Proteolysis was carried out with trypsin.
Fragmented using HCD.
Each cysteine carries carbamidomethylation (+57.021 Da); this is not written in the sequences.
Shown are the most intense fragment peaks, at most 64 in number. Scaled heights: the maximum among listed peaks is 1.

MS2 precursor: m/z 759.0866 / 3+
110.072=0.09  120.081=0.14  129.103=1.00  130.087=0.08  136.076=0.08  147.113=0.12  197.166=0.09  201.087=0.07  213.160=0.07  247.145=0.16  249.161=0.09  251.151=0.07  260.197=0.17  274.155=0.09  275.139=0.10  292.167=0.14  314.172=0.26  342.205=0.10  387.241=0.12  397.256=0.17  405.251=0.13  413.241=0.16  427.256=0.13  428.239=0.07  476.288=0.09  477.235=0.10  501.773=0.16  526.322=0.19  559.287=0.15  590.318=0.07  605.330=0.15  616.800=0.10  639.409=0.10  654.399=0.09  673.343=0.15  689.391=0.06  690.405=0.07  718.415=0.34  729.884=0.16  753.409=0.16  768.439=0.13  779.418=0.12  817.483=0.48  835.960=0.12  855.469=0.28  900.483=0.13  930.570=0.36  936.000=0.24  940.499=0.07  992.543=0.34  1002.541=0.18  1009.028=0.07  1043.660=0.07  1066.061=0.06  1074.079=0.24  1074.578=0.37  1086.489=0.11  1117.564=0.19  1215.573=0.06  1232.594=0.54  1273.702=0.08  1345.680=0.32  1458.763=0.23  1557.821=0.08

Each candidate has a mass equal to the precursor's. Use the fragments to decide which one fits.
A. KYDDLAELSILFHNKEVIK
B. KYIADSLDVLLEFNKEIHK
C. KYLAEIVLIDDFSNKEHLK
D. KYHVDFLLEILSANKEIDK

Which one? C, KYLAEIVLIDDFSNKEHLK.

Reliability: firm, 99%
Annotation: [(110.072, "immonium H"), (120.081, "immonium F"), (129.103, "y1-H2O"), (130.087, "y1-NH3"), (136.076, "immonium Y"), (147.113, "y1"), (201.087, "internal AE"), (213.160, "internal IV"), (251.151, "internal HL"), (260.197, "y2"), (274.155, "b2-H2O"), (275.139, "b2-NH3"), (292.167, "b2"), (314.172, "internal LAE"), (342.205, "internal EIV"), (387.241, "b3-H2O"), (397.256, "y3"), (405.251, "b3"), (413.241, "internal AEIV"), (427.256, "internal LAEI"), (428.239, "y7^2"), (476.288, "b4"), (477.235, "internal YLAE"), (501.773, "y8^2"), (559.287, "y9^2"), (605.330, "b5"), (616.800, "y10^2"), (654.399, "y5"), (673.343, "y11^2"), (718.415, "b6"), (729.884, "y12^2"), (753.409, "precursor-NH3^3"), (768.439, "y6"), (779.418, "y13^2"), (817.483, "b7"), (835.960, "y14^2"), (855.469, "y7"), (900.483, "y15^2"), (930.570, "b8"), (936.000, "y16^2"), (992.543, "y17^2"), (1002.541, "y8"), (1043.660, "b9"), (1074.079, "y18^2"), (1074.578, "y18^2 isotope"), (1117.564, "y9"), (1215.573, "y10-NH3"), (1232.594, "y10"), (1273.702, "b11"), (1345.680, "y11"), (1458.763, "y12"), (1557.821, "y13")]